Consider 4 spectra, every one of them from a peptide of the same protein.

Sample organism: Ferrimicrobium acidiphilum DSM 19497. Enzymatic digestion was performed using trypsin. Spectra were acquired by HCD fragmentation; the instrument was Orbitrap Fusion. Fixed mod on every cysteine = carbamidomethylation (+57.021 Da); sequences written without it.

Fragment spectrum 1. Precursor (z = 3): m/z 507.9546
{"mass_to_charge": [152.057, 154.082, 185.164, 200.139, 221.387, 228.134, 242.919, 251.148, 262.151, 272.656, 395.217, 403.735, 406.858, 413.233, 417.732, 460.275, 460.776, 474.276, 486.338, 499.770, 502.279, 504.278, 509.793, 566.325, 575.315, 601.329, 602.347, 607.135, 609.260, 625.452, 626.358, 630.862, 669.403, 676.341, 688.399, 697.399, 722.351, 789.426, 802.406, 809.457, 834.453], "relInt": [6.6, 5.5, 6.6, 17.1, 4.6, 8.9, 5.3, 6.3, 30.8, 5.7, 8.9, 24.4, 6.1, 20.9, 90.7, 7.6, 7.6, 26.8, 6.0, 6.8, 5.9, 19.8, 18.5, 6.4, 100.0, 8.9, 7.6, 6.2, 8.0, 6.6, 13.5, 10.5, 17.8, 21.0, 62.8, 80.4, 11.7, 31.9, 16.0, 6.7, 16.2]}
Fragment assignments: 262.151 = y2+ +SR | 504.278 = y4+ +LE | 575.315 = y5+ +A | 688.399 = y6+ +I | 413.233 = y7++ +H | 626.358 = b6+ | 697.399 = b7+ +A | 834.453 = b8+ +H | 417.732 = b8++ | 474.276 = b9++ +I | 509.793 = b10++ +A | 630.862 = b12++ +LE | 669.403 = a7+ | 502.279 = precursor-NH3+++ | 251.148 = internal HI
First choice: LRGEGIAHIALESR
Match probability: 0.99
Also possible: none found

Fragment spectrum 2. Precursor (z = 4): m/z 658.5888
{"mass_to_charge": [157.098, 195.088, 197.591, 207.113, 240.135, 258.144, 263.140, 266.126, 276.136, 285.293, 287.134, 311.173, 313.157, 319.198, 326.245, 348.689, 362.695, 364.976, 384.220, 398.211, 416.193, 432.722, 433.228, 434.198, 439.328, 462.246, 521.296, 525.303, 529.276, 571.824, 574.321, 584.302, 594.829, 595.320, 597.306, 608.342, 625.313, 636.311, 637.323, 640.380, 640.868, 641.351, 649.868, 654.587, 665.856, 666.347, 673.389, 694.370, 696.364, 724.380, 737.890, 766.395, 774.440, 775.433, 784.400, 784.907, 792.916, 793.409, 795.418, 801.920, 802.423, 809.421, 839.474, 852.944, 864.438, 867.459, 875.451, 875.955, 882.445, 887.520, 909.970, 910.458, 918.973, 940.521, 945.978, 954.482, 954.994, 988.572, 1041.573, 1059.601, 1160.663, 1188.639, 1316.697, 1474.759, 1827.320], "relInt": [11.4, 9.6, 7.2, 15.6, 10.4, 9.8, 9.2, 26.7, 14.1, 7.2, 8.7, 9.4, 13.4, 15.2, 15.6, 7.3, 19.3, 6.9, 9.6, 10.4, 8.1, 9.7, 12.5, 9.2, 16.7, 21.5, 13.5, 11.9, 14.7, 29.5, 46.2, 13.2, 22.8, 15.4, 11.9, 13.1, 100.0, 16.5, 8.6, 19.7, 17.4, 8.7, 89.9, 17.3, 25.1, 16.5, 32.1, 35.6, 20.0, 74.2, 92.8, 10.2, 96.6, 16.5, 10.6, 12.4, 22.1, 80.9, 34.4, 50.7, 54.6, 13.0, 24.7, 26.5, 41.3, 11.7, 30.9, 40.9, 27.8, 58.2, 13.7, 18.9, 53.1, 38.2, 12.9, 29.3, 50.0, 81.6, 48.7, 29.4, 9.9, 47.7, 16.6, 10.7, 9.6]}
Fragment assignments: 319.198 = y3+ +TAK | 640.380 = y6+ +HAL | 839.474 = y8+ +AQ | 940.521 = y9+ +T | 1041.573 = y10+ +T | 521.296 = y10++ | 1188.639 = y11+ +F | 594.829 = y11++ | 1316.697 = y12+ +Q | 694.370 = y13++ +A | 1474.759 = y14+ +S | 737.890 = y14++ | 801.920 = y15++ +Q | 875.451 = y16++ +F | 918.973 = y17++ +S | 954.482 = y18++ +A | 195.088 = b2+ +GH | 266.126 = b3+ +A | 462.246 = b5+ +PV | 625.313 = b6+ +Y | 313.157 = b6++ | 724.380 = b7+ +V | 362.695 = b7++ | 795.418 = b8+ +A | 398.211 = b8++ | 882.445 = b9+ +S | 792.916 = y15-H2O++ | 793.409 = y15-NH3++ | 909.970 = y17-H2O++ | 910.458 = y17-NH3++ | 945.978 = y18-NH3++ | 864.438 = b9-H2O+ | 432.722 = b9-H2O++ | 263.140 = internal VY | 276.136 = internal FQ | 287.134 = internal QSA | 802.423 = y15++ M+1 | 875.955 = y16++ M+1
First choice: GHAPVYVASFQSAQFTTAQHALTAK
Match probability: 0.99
Also possible: none found
Probable second peptide in the scan: VGTATLTVGEQLK/2 at m/z 658.87, with 157.098 = b2+ | 258.144 = b3+ | 574.321 = y5+ | 673.389 = y6+ | 774.440 = y7+ | 887.520 = y8+ | 988.572 = y9+ | 1059.601 = y10+ | 1160.663 = y11+

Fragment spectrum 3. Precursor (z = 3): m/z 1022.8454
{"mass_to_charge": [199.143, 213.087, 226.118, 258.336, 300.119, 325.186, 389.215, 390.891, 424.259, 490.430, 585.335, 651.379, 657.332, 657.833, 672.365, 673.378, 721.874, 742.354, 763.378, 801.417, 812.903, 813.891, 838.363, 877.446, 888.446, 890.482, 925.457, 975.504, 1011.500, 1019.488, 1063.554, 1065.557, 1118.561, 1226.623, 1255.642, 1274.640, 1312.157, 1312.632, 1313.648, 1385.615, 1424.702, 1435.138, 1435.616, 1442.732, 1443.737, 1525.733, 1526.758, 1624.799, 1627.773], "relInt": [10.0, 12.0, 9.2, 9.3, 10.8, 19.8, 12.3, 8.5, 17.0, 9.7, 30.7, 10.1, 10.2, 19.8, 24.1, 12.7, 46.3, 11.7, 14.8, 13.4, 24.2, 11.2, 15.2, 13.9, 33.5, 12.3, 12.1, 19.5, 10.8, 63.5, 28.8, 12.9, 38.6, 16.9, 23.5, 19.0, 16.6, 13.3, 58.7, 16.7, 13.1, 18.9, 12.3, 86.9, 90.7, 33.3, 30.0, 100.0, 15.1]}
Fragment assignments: 389.215 = y3+ +NQK | 585.335 = y5+ +PV | 672.365 = y6+ +S | 801.417 = y7+ +E | 888.446 = y8+ +S | 1019.488 = y9+ +M | 1118.561 = y10+ +V | 1274.640 = y12+ +GV | 1442.732 = y14+ +PA | 721.874 = y14++ | 877.446 = y17++ +PDV | 1063.554 = b9+ | 1226.623 = b10+ +Y | 1313.648 = b11+ +S | 657.332 = b11++ | 1525.733 = b13+ +PD | 763.378 = b13++ | 1624.799 = b14+ +V | 812.903 = b14++ | 925.457 = b17++ +PAG | 1424.702 = y14-H2O+ | 199.143 = internal VV | 213.087 = internal PD | 226.118 = internal PAG | 300.119 = internal SPD | 325.186 = internal VPAG | 424.259 = internal PAGVV | 1443.737 = y14+ M+1
First choice: GFLVRPTYEYSPDVPAGVVMSESPVNQK
Match probability: 0.99
Also possible: none found

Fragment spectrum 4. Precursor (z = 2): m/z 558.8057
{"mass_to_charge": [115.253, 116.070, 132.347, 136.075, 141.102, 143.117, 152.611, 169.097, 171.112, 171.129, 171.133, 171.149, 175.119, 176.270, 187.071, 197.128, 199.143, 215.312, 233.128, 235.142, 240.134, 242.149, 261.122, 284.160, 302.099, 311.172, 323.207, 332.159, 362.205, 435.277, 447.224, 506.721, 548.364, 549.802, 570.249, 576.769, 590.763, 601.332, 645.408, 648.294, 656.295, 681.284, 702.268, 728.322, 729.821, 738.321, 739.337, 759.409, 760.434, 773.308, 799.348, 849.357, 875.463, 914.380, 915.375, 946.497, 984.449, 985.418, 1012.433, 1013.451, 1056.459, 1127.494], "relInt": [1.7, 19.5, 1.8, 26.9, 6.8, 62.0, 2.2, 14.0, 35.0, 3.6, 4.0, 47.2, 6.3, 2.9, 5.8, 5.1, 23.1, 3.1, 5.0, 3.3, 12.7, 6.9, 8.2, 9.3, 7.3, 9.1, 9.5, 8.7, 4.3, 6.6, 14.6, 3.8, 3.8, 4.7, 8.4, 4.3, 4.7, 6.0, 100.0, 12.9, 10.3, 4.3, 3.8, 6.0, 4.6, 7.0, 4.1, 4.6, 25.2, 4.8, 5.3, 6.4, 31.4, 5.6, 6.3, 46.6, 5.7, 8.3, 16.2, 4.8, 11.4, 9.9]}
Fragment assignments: 175.119 = y1+ +R | 435.277 = y3+ +FL | 645.408 = y5+ +PI | 323.207 = y5++ | 760.434 = y6+ +D | 875.463 = y7+ +D | 946.497 = y8+ +A | 171.112 = b2+ +GL | 242.149 = b3+ +A | 143.117 = a2+ | 549.802 = precursor-H2O++ | 187.071 = internal AD | 302.099 = internal ADD
First choice: GLADDPIFLR
Match probability: 0.99
Also possible: none found

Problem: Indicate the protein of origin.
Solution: non-specific serine/threonine protein kinase (spk1, A0A0D8FWM5).

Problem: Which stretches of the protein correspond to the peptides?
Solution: GLADDPIFLR (33-42), LRGEGIAHIALESR (394-407), GHAPVYVASFQSAQFTTAQHALTAK (441-465), GFLVRPTYEYSPDVPAGVVMSESPVNQK (466-493).

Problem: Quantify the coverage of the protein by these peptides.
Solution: They cover 77 of 637 residues (12%).